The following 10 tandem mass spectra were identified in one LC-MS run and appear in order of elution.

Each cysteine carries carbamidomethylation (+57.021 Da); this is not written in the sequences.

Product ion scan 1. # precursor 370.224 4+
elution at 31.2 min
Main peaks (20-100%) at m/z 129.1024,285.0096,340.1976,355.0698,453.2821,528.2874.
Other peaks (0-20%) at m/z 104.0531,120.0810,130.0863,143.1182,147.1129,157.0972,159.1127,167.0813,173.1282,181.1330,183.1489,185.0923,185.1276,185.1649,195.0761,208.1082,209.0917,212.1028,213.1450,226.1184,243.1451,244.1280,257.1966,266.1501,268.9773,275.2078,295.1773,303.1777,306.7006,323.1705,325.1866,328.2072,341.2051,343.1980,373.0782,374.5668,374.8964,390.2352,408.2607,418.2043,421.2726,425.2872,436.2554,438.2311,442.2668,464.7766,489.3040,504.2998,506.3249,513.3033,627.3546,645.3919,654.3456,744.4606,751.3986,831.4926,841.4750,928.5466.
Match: KNPLPPSVGVVDKK (0.99)
Modifications: none | Molecular formula: C67H116N18O19 | Observed mass: 1476.867 Da
Matched peaks: 129.1024 y1-H2O; 130.0863 y1-NH3; 147.1129 y1; 226.1184 b2-NH3; 243.1451 b2; 244.1280 internal SVG; 257.1966 y2-H2O; 275.2078 y2; 323.1705 b3-NH3; 325.1866 internal NPL; 340.1976 b3; 343.1980 internal VDK; 390.2352 y3; 425.2872 a4; 436.2554 b4-NH3; 438.2311 internal PPSVG; 442.2668 internal VVDK; 453.2821 b4; 464.7766 y9²⁺; 489.3040 y4; 504.2998 y10-H2O²⁺; 513.3033 y10²⁺; 645.3919 y6; 744.4606 y7; 831.4926 y8; 928.5466 y9

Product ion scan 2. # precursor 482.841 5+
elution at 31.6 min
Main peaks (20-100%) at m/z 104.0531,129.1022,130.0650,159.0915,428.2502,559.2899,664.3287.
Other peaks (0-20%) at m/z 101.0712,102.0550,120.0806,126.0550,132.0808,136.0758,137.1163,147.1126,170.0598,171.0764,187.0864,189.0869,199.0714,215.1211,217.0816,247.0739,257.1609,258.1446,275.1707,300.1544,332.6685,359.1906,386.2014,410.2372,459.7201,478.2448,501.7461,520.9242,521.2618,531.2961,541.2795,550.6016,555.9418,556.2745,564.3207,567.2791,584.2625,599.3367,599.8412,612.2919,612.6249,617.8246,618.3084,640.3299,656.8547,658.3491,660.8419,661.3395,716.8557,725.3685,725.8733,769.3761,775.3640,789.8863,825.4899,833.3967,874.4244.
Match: KLGEMWSEQSAKDKQPYEQK (0.99)
Modifications: none | Molecular formula: C105H164N28O35S | Observed mass: 2409.169 Da
Matched peaks: 101.0712 Q immonium; 102.0550 E immonium; 104.0531 M immonium; 129.1022 y1-H2O; 136.0758 Y immonium; 147.1126 y1; 159.0915 W immonium; 189.0869 internal SE-CO; 199.0714 internal SE-H2O; 217.0816 internal SE; 257.1609 y2-H2O; 258.1446 y2-NH3; 275.1707 y2; 300.1544 internal LGE; 332.6685 y5²⁺; 386.2014 y3-H2O; 410.2372 b4-H2O; 428.2502 b4; 531.2961 a5; 541.2795 b5-H2O; 555.9418 y14³⁺; 556.2745 y14³⁺+i; 559.2899 b5; 567.2791 y4; 617.8246 y10²⁺; 661.3395 y11²⁺; 664.3287 y5; 716.8557 y12-NH3²⁺; 725.3685 y12²⁺; 725.8733 y12²⁺+i; 775.3640 y6-NH3; 789.8863 y13²⁺

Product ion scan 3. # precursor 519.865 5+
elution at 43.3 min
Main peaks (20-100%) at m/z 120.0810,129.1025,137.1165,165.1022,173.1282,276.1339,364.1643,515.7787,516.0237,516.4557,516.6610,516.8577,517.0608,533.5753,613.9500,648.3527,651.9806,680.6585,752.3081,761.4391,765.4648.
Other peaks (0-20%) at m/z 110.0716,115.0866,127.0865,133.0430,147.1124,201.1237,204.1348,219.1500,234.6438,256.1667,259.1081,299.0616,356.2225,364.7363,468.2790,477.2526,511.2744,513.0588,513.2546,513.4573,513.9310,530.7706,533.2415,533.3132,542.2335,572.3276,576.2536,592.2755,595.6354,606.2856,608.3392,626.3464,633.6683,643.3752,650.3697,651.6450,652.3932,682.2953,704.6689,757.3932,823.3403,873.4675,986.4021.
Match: KKLDASILEDRDKPYACDICGK (0.99)
Modifications: only the fixed ones | Molecular formula: C110H183N31O37S2 | Observed mass: 2594.289 Da
Matched peaks: 129.1025 b2²⁺; 133.0430 C(cam) immonium; 147.1124 y1; 204.1348 y2; 234.6438 b4-NH3²⁺; 364.1643 y3; 468.2790 b4-NH3; 477.2526 y4; 516.4557 p-NH3⁵⁺; 516.6610 p-NH3⁵⁺+i; 516.8577 p-NH3⁵⁺+2i; 517.0608 p-NH3⁵⁺+3i; 533.2415 y13³⁺; 533.5753 y13³⁺+i; 542.2335 y9²⁺; 576.2536 y14³⁺; 592.2755 y5; 606.2856 y10²⁺; 613.9500 y15³⁺; 626.3464 b6-NH3; 643.3752 b6; 651.6450 y16³⁺; 651.9806 y16³⁺+i; 680.6585 y17³⁺; 752.3081 y6; 823.3403 y7; 986.4021 y8

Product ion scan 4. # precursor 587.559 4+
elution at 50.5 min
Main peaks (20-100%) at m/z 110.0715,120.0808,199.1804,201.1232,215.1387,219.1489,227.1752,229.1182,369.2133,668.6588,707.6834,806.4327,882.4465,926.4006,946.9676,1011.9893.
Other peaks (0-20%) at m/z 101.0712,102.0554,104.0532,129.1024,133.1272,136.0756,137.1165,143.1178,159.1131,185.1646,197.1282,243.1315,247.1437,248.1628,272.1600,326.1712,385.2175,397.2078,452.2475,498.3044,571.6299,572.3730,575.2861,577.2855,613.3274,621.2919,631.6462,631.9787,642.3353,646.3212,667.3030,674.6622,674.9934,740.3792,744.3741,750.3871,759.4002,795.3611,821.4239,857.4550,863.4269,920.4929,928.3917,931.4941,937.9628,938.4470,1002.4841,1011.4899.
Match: LLVEEGCEDRILVAHDIHTK (0.99)
Modifications: only the fixed ones | Molecular formula: C101H167N29O33S | Observed mass: 2346.207 Da
Matched peaks: 102.0554 E immonium; 110.0715 H immonium; 129.1024 y1-H2O; 199.1804 a2; 227.1752 b2; 248.1628 y2; 385.2175 y3; 498.3044 y4; 613.3274 y5; 631.6462 y16³⁺; 631.9787 y16³⁺+i; 674.6622 y17³⁺; 674.9934 y17³⁺+i; 707.6834 y18³⁺; 750.3871 y6; 821.4239 y7; 882.4465 y15²⁺; 920.4929 y8; 937.9628 y16-H2O²⁺; 938.4470 y16-NH3²⁺; 946.9676 y16²⁺; 1002.4841 y17-H2O²⁺; 1011.4899 y17²⁺; 1011.9893 y17²⁺+i

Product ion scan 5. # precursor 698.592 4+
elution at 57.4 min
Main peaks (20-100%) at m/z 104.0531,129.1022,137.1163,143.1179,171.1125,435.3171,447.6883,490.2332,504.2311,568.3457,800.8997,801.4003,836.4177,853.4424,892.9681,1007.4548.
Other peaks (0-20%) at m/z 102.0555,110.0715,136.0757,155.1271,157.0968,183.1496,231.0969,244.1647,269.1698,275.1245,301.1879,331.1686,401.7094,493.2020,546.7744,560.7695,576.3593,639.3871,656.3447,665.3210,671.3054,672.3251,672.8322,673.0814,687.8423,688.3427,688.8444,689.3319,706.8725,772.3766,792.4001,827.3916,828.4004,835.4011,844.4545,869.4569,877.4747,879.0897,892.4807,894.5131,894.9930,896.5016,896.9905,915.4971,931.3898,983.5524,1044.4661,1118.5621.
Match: GVMMHHSNLIAGMTGQCERIPGLGPK (0.90)
Modifications: only the fixed ones | Molecular formula: C117H195N37O34S4 | Observed mass: 2790.339 Da
Matched peaks: 102.0555 E immonium; 104.0531 M immonium; 110.0715 H immonium; 129.1022 a2; 143.1179 internal GL-CO; 157.0968 b2; 171.1125 internal GL; 244.1647 y2; 275.1245 internal HH; 301.1879 y3; 447.6883 b8²⁺; 504.2311 b9²⁺; 560.7695 b10²⁺; 568.3457 y6; 656.3447 y12²⁺; 706.8725 y13²⁺; 800.8997 y15²⁺; 801.4003 y15²⁺+i; 836.4177 y16²⁺; 879.0897 y24³⁺; 892.9681 y17²⁺; 1007.4548 b9; 1118.5621 y21²⁺

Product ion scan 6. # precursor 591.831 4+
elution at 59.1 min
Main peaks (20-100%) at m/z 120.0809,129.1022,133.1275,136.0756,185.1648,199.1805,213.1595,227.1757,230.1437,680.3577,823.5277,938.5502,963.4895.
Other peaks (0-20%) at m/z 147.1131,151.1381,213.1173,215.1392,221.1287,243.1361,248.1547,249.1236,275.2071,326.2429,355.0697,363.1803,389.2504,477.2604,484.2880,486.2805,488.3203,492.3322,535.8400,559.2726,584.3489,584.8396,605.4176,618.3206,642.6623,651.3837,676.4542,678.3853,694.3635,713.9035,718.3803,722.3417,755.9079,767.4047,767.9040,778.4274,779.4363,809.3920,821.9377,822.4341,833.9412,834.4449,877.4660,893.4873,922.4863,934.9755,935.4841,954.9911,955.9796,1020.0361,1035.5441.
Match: VIILGDSGVGKTSLMNQYVNKK (0.99)
Modifications: none | Molecular formula: C104H178N28O32S | Observed mass: 2363.295 Da
Matched peaks: 129.1022 y1-H2O; 136.0756 Y immonium; 147.1131 y1; 185.1648 a2; 199.1805 internal II-CO; 213.1595 b2; 227.1757 internal II; 275.2071 y2; 326.2429 b3; 389.2504 y3; 488.3203 y4; 642.6623 y18³⁺; 651.3837 y5; 680.3577 y19³⁺; 718.3803 y12-H2O²⁺; 755.9079 y13²⁺; 779.4363 y6; 833.9412 y15²⁺; 834.4449 y15²⁺+i; 877.4660 y16²⁺; 893.4873 y7; 934.9755 y17²⁺; 935.4841 y17²⁺+i; 954.9911 y18-NH3²⁺; 963.4895 y18²⁺; 1020.0361 y19²⁺

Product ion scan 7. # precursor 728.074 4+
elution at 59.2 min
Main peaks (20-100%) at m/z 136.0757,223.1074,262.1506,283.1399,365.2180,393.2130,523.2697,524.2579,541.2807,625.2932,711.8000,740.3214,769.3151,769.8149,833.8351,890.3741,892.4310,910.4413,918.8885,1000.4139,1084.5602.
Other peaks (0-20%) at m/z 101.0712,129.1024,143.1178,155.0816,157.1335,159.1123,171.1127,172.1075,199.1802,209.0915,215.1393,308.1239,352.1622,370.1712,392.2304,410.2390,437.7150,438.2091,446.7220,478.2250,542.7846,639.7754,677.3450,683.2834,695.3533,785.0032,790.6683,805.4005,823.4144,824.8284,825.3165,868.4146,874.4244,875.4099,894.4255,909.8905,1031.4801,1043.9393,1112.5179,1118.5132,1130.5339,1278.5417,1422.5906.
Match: QPAIMPGQSYGLEDGSCSYKDFSESR (0.99)
Modifications: only the fixed ones | Molecular formula: C123H185N33O45S2 | Observed mass: 2908.267 Da
Matched peaks: 101.0712 a1; 136.0757 Y immonium; 143.1178 internal GL-CO; 155.0816 internal PG; 171.1127 internal GL; 209.0915 b2-NH3; 262.1506 y2; 283.1399 internal PGQ; 308.1239 internal SYG; 370.1712 internal PGQS; 392.2304 b4-H2O; 393.2130 b4-NH3; 410.2390 b4; 478.2250 y4; 523.2697 b5-H2O; 524.2579 b5-NH3; 541.2807 b5; 625.2932 y5; 639.7754 y10²⁺; 677.3450 b7-H2O; 683.2834 y11²⁺; 695.3533 b7; 711.8000 y12²⁺; 740.3214 y6; 769.3151 y13²⁺; 769.8149 y13²⁺+i; 805.4005 b8-H2O; 823.4144 b8; 824.8284 y14-H2O²⁺; 825.3165 y14-NH3²⁺; 833.8351 y14²⁺; 868.4146 y7; 890.3741 y15²⁺; 892.4310 b9-H2O; 909.8905 y16-H2O²⁺; 910.4413 b9; 918.8885 y16²⁺; 1000.4139 y17²⁺; 1031.4801 y8; 1043.9393 y18²⁺; 1112.5179 b11-H2O; 1118.5132 y9; 1130.5339 b11; 1278.5417 y10; 1422.5906 y12

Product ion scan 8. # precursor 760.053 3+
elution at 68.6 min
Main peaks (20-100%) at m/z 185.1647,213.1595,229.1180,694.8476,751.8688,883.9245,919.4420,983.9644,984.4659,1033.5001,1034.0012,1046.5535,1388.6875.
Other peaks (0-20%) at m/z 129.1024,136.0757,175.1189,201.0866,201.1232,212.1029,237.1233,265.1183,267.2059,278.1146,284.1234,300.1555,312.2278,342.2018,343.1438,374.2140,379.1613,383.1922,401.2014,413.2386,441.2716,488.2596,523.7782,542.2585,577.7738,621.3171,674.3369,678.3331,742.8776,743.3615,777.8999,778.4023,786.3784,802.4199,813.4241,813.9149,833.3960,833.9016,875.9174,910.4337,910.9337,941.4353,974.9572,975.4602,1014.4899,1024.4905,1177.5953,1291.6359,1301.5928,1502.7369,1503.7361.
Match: VLVEATYNPNMPFKWNAQR (0.99)
Modifications: none | Molecular formula: C104H156N28O28S | Observed mass: 2277.137 Da
Matched peaks: 136.0757 Y immonium; 175.1189 y1; 185.1647 a2; 201.0866 internal EA; 201.1232 internal VE-CO; 212.1029 internal NP; 213.1595 b2; 229.1180 internal VE; 237.1233 internal TY-CO; 265.1183 internal TY; 278.1146 internal YN; 300.1555 internal VEA; 312.2278 b3; 342.2018 internal LVE; 343.1438 internal PNM; 374.2140 y3; 379.1613 internal TYN; 401.2014 internal VEAT; 413.2386 internal LVEA; 441.2716 b4; 488.2596 y4; 523.7782 y8²⁺; 674.3369 y5; 694.8476 y11²⁺; 743.3615 y12-NH3²⁺; 751.8688 y12²⁺; 833.3960 y13²⁺; 833.9016 y13²⁺+i; 883.9245 y14²⁺; 910.4337 y15-H2O²⁺; 910.9337 y15-NH3²⁺; 919.4420 y15²⁺; 974.9572 y16-H2O²⁺; 975.4602 y16-NH3²⁺; 983.9644 y16²⁺; 984.4659 y16²⁺+i; 1024.4905 y17-H2O²⁺; 1033.5001 y17²⁺; 1034.0012 y17²⁺+i; 1046.5535 y8; 1177.5953 y9; 1291.6359 y10; 1388.6875 y11; 1502.7369 y12; 1503.7361 y12+i

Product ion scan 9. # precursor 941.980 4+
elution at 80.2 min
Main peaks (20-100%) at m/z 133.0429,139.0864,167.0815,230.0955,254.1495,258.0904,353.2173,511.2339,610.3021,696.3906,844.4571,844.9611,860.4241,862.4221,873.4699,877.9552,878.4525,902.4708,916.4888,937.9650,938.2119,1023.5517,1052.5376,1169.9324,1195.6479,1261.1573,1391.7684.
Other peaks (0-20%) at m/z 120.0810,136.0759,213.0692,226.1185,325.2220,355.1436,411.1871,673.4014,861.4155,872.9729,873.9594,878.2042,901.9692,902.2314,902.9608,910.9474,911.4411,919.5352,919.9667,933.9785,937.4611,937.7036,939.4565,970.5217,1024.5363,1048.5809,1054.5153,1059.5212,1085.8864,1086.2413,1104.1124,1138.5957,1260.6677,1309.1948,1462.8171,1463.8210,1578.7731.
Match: CPPGVVPACHNSKDTVTISGPQAPVFEFVEQLRK (0.90)
Modifications: only the fixed ones | Molecular formula: C166H262N46O50S2 | Observed mass: 3763.891 Da
Matched peaks: 120.0810 F immonium; 133.0429 a1; 226.1185 internal PQ; 230.0955 a2; 254.1495 internal PGV; 258.0904 b2; 353.2173 internal PGVV; 355.1436 b3; 511.2339 b5; 610.3021 b6; 673.4014 y5; 696.3906 y11²⁺; 844.4571 y14²⁺; 844.9611 y14²⁺+i; 872.9729 y15²⁺; 873.4699 y15²⁺+i; 901.9692 y33⁴⁺; 916.4888 y16²⁺; 919.5352 y7; 1023.5517 y18²⁺; 1048.5809 y8; 1052.5376 y28³⁺; 1169.9324 y32³⁺; 1195.6479 y9; 1391.7684 y11; 1462.8171 y12; 1463.8210 y12+i

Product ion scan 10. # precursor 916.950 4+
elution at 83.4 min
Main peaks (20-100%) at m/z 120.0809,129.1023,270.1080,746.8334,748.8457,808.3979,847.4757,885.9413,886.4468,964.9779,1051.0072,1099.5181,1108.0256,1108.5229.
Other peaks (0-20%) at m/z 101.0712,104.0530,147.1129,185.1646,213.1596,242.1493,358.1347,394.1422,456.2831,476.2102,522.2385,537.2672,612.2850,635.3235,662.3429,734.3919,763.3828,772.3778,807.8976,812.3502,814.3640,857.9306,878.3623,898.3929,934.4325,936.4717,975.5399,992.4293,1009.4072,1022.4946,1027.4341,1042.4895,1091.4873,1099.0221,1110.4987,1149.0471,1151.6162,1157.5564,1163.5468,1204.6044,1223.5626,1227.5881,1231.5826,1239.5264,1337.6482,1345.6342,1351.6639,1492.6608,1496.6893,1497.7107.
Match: VIKDFMIQGGDFVNGDGTGVASIYRGPFADENFK (0.99)
Modifications: none | Molecular formula: C165H246N42O51S | Observed mass: 3663.771 Da
Matched peaks: 101.0712 Q immonium; 104.0530 M immonium; 120.0809 F immonium; 129.1023 y1-H2O; 147.1129 y1; 185.1646 a2; 213.1596 b2; 242.1493 internal IQ; 358.1347 internal QGGD; 394.1422 internal DFM; 456.2831 b4; 522.2385 internal KDFM; 537.2672 y4; 734.3919 b6; 763.3828 y13-H2O²⁺; 772.3778 y13²⁺; 807.8976 y14²⁺; 808.3979 y14²⁺+i; 847.4757 b7; 885.9413 y16²⁺; 886.4468 y16²⁺+i; 936.4717 y17²⁺; 964.9779 y18²⁺; 975.5399 b8; 1022.4946 y19²⁺; 1042.4895 y20-NH3²⁺; 1051.0072 y20²⁺; 1099.0221 y21-H2O²⁺; 1099.5181 y21-NH3²⁺; 1108.0256 y21²⁺; 1108.5229 y21²⁺+i; 1149.0471 y22-NH3²⁺; 1157.5564 y22²⁺; 1163.5468 y10-NH3; 1204.6044 b11; 1345.6342 y26²⁺; 1351.6639 b12

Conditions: Sample from Homo sapiens. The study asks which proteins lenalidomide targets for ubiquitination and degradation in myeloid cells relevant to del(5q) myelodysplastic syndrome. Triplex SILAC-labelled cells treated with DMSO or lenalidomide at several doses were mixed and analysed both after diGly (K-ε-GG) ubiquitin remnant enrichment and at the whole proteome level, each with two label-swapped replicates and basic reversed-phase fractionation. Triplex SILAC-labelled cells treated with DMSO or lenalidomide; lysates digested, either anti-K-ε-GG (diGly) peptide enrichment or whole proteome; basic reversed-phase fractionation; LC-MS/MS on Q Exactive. Sample details: extract: whole proteome; method: triplex SILAC (light/medium/heavy), basic reversed-phase fractionation, Q Exactive; silac mix: light DMSO, medium lenalidomide 1 uM, heavy lenalidomide 10 uM; fraction: 01. Proteins were proteolysed with trypsin. The peptide ions were fragmented by HCD.